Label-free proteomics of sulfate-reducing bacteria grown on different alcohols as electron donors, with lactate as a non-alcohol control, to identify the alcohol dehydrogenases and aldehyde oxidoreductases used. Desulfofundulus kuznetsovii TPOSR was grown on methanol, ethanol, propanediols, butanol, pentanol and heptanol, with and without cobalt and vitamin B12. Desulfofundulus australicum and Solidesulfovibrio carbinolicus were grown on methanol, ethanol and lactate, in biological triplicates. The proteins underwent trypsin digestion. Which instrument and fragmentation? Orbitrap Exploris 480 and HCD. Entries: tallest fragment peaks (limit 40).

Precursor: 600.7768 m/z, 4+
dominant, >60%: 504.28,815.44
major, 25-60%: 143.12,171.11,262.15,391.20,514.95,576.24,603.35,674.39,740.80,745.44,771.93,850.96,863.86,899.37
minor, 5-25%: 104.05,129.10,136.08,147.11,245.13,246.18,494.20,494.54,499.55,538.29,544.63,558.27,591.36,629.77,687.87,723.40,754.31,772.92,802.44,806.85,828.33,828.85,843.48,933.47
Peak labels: 262.15 = y2, 391.20 = y3, 504.28 = y4, 603.35 = y5, 674.39 = y6, 629.77 = y12²⁺, 558.27 = b5, 828.33 = b15²⁺, 863.86 = b16²⁺, 899.37 = b17²⁺, 245.13 = y2-NH3, 104.05 = immonium M
Proposed peptide: TGRNEWANNVGGETMAAVIESR plus a calcium ion in place of two protons (+37.947 Da), site not determined
Match confidence: low, 40%
Observed mass: 2399.078 Da